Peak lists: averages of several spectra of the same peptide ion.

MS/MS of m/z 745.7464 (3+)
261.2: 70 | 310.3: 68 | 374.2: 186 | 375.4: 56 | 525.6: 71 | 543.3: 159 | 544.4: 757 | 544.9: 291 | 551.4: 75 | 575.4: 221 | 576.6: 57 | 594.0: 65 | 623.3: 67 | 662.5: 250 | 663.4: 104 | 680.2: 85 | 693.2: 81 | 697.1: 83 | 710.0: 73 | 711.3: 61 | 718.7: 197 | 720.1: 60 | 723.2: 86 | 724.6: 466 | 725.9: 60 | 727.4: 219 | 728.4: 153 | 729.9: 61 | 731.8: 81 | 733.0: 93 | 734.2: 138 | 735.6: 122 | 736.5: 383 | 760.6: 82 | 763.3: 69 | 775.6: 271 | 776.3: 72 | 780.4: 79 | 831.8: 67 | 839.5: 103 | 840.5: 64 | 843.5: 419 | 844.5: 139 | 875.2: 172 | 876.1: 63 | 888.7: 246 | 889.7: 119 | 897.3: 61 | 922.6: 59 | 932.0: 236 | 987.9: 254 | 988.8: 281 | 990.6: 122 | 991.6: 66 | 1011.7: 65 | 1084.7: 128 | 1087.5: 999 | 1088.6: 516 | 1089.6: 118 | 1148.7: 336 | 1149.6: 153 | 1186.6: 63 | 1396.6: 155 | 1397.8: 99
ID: M(+15.99)ILISHKPLVPFYESLGFK (prob. 99%)
Formula: C108H167N23O26S
Matched intensity: 49%
Order taken from the database: M1-I2, S5-H6, P8-L9, Y13-E14, S15-K19
Peaks accounted for:
m/z 551.4: y5
m/z 843.5: y7 +YE
m/z 990.6: y8 +F
m/z 1087.5: y9 +P
m/z 544.4: y9^2
m/z 1186.6: y10 +V
m/z 594.0: y10^2
m/z 1396.6: y12 +PL
m/z 875.2: y15^2 +SHK
m/z 932.0: y16^2 +I
m/z 987.9: y17^2 +L
m/z 261.2: b2 +M(+15.99)I
m/z 374.2: b3 +L
m/z 711.3: b6 +ISH
m/z 839.5: b7 +K
m/z 525.6: b9^2 +PL
m/z 1148.7: b10 +V
m/z 922.6: y16-H2O^2
m/z 375.4: b3 13C
m/z 840.5: b7 13C
m/z 844.5: y7 13C
m/z 991.6: y8 13C
m/z 1088.6: y9 13C
m/z 1149.6: b10 13C

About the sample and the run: Organism: Schizosaccharomyces pombe. Fragmentation | CID. Fragment tolerance: 0.5 m/z.